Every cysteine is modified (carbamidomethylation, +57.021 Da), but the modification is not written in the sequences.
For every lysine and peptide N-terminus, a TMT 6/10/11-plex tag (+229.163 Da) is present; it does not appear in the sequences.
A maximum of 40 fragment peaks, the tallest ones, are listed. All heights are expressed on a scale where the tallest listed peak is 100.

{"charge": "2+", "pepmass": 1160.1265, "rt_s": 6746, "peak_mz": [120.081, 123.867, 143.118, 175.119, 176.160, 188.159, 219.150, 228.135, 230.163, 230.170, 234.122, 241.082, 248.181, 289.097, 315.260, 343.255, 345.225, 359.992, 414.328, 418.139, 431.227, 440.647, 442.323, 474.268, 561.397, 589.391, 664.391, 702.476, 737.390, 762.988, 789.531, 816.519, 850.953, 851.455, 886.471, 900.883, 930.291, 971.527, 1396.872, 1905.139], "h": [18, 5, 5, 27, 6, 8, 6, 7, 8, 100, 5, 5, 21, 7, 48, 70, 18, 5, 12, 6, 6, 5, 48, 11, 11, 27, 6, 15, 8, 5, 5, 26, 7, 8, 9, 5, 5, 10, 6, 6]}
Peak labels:
175.119 → y1
345.225 → y3
474.268 → y4
343.255 → b1
442.323 → b2
589.391 → b3
702.476 → b4
816.519 → b5
315.260 → a1
414.328 → a2
561.397 → a3
228.135 → internal LN
289.097 → internal CQ
418.139 → internal CQE
120.081 → imm. F
230.170 → tag ion
Best candidate: LVFLNLQGNSLCQEEGIR 0.90
Mods: only the fixed ones
Monoisotopic mass: 2318.2256 Da
Precursor mass error: +5.6 ppm
Matched intensity: 73%
Organism: Mus musculus
Order not fixed by the main ion series: L6-E14, G16-I17

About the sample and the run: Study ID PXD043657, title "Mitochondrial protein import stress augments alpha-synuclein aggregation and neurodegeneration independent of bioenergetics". Sample source (organism): Mus musculus. Enzyme: trypsin. Acquired on Orbitrap Fusion Lumos.